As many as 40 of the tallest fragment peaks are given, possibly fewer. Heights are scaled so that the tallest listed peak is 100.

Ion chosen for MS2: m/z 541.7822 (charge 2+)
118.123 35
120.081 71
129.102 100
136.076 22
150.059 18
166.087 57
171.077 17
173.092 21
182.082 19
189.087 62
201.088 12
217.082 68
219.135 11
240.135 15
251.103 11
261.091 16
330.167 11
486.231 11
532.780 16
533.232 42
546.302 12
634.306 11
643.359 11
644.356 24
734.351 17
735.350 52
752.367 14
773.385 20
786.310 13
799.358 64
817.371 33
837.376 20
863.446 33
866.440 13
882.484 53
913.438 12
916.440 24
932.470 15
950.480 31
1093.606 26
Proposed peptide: AEAKMLEKY (very likely)
Elemental formula: C48H79N11O15S | Calculated mass: 1081.5478 Da | Precursor mass error: +1.9 ppm | Matched intensity: 17% | Bond coverage: 4 of 8 | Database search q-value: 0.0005 | Neutral mass: 1081.550 Da
Assignments: 882.484 is y7, 644.356 is b6, 136.076 is imm(Y), 173.092 is a2, 773.385 is b7, 182.082 is y1, 532.780 is precursor-H2O++, 201.088 is b2

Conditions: Derived from Homo sapiens. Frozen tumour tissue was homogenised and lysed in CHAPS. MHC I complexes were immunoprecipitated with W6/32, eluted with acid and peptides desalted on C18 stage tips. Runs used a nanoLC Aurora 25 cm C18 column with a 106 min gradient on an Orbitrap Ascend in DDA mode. Recorded for this sample: material: primary tumor tissue (sigmoid colon); clinical group: colon adenocarcinoma; extract: HLA class I peptides (W6/32 immunoprecipitation). The peptides went into the measurement without being digested by a protease. The instrument in this experiment was Orbitrap Ascend.